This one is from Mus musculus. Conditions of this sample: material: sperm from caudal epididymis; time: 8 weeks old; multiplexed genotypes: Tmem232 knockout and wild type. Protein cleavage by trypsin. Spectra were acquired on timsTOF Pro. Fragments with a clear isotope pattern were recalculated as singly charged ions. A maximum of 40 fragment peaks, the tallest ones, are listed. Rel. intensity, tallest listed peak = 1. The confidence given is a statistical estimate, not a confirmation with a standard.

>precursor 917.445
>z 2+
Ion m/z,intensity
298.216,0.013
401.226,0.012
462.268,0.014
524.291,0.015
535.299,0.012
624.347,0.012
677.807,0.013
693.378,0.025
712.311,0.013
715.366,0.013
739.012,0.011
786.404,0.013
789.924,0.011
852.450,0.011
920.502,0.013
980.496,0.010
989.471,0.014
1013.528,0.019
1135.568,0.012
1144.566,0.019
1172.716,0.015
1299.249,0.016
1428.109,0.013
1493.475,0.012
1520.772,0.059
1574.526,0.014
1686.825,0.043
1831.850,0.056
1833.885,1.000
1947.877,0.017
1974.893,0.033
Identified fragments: none
What it could be: no peptide assigned
Neutral mass: 1832.875 Da